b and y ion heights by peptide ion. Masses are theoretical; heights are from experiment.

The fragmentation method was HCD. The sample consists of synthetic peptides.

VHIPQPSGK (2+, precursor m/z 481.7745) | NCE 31
147.113 14 y1
204.134 7 y2
237.135 95 b2
288.169 1 b5^2
291.166 4 y3
307.169 1 y6^2
350.219 42 b3
388.219 44 y4
408.722 8 b8^2
432.240 16 y8^2
516.278 1 y5
613.330 74 y6
726.414 28 y7
816.436 100 b8

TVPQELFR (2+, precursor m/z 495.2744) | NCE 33
175.119 15 y1
201.123 32 b2
298.176 1 b3
322.187 4 y2
435.271 7 y3
789.425 100 y6
888.494 2 y7

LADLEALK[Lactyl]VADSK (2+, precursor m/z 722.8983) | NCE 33
147.113 14 y1
185.128 35 b2
234.145 33 y2
300.155 100 b3
349.172 23 y3
413.239 9 b4
420.209 39 y4
519.277 44 y5
542.282 13 b5
613.319 11 b6
630.838 1 y11^2
719.393 48 y6
726.403 2 b7
832.477 38 y7
903.515 75 y8
926.519 2 b8
1032.557 59 y9
1145.641 19 y10
1260.668 34 y11
1331.705 11 y12

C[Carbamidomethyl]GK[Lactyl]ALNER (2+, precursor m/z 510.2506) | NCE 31
175.119 20 y1
218.059 1 b2
266.148 1 y4^2
304.162 7 y2
401.725 10 y6^2
418.175 1 b3
489.213 1 b4
531.289 46 y4
602.297 1 b5
602.326 100 y5
802.442 32 y6
859.463 29 y7

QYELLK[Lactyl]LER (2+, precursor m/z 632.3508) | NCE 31
175.119 100 y1
292.129 16 b2
304.162 28 y2
309.184 4 y4^2
365.727 2 y5^2
417.246 46 y3
421.172 7 b3
422.269 3 y6^2
534.256 5 b4
568.322 2 y8^2
617.362 52 y4
730.446 47 y5
843.530 13 y6
847.456 3 b6
972.572 34 y7
1135.636 6 y8

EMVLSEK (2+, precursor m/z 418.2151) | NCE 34
147.113 54 y1
261.090 7 b2
276.155 23 y2
288.174 1 y5^2
360.159 1 b3
363.187 100 y3
476.271 69 y4
575.340 38 y5
706.380 4 y6

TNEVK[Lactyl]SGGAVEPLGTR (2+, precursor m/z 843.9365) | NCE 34
175.119 24 y1
216.098 36 b2
276.167 3 y2
333.188 8 y3
345.140 62 b3
444.209 14 b4
543.325 48 y5
644.325 4 b5
672.367 16 y6
771.436 10 y7
842.473 7 y8
845.400 2 b8
899.495 15 y9
956.516 47 y10
1043.548 100 y11
1243.664 60 y12
1342.733 13 y13
1471.775 3 y14

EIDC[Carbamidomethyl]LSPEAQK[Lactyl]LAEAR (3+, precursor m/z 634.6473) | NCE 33
175.119 25 y1
243.134 7 b2
246.156 56 y2
375.199 25 y3
446.236 82 y4
559.320 100 y5
592.817 21 y10^2
636.333 5 y11^2
759.436 78 y6
887.495 30 y7
958.532 33 y8
1087.574 9 y9
1184.627 18 y10
1271.659 6 y11

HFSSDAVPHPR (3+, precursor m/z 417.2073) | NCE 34
175.119 27 y1
205.119 6 y3^2
253.645 15 y4^2
272.172 52 y2
285.135 28 b2
372.167 4 b3
409.231 17 y3
459.199 4 b4
506.283 100 y4
574.226 31 b5
605.352 3 y5
645.263 29 b6
676.389 2 y6
744.331 3 b7

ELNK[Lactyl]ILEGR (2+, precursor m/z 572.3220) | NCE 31
175.119 15 y1
232.140 53 y2
243.134 17 b2
294.179 1 y5^2
357.177 6 b3
361.183 46 y3
394.237 5 y6^2
451.259 4 y7^2
474.267 100 y4
507.801 1 y8^2
557.293 10 b4
587.351 87 y5
670.377 3 b5
783.461 1 b6
787.467 27 y6
901.510 51 y7
912.504 3 b7
1014.594 1 y8

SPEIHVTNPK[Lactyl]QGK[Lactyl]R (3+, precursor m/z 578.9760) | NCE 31
175.119 21 y1
185.092 16 b2
216.632 1 y3^2
280.661 2 y4^2
314.135 4 b3
380.719 5 y5^2
429.246 97 y6^2
432.257 40 y3
439.722 3 b8^2
560.315 100 y4
564.278 7 b5
588.306 4 b10^2
663.346 6 b6
760.431 11 y5
764.394 6 b7
775.918 5 y12^2
857.484 32 y6
878.437 19 b8
971.527 1 y7
975.489 7 b9
1072.575 1 y8
1171.643 2 y9